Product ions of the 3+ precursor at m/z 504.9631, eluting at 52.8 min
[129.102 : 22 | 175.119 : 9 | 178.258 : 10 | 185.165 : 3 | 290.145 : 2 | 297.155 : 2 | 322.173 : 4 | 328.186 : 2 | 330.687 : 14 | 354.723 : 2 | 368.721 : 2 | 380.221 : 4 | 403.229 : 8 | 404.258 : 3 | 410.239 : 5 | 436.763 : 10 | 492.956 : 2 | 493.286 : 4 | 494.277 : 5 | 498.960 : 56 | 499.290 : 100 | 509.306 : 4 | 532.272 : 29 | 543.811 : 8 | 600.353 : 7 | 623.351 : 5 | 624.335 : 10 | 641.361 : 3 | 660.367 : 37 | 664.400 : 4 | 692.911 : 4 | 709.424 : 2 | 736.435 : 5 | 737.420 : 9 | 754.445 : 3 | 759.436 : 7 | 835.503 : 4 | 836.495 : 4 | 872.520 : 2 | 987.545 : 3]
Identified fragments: 175.119: y1, 290.145: y2, 297.155: b3-NH3, 322.173: y5-NH3^2, 328.186: internal-IVD, 330.687: y5^2, 368.721: b7-H2O^2, 380.221: y6^2, 403.229: y3, 410.239: b4-NH3, 436.763: y7^2, 494.277: y8^2, 498.960: parent-H2O^3, 499.290: parent-NH3^3, 509.306: b5-NH3, 532.272: y4, 543.811: y9^2, 600.353: y10^2, 623.351: b6-H2O, 624.335: b6-NH3, 641.361: b6, 660.367: y5, 664.400: y11^2, 692.911: y12^2, 736.435: b7-H2O, 737.420: b7-NH3, 754.445: b7, 759.436: y6, 835.503: b8-H2O, 872.520: y7, 987.545: y8
Assignment: QGKIVDLVKELDR (confident, 99%)
Modified residues: none
Molecular formula: C66H117N19O21
Mass error: +0.2 ppm
Matched intensity: 88%
Bond coverage: 12 of 12
Protein's organism: Homo sapiens
Neutral mass: 1511.867 Da

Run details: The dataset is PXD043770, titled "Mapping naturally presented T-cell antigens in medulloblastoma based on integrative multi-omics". Origin (species): Homo sapiens. Experimental condition: material: brain tumor tissue; clinical group: medulloblastoma; extract: HLA class II immunoprecipitation (Tü39 and L243). A protease was not used on the sample before the peptides were measured. The measurements used Orbitrap Fusion Lumos as the mass spectrometer and HCD for fragmentation.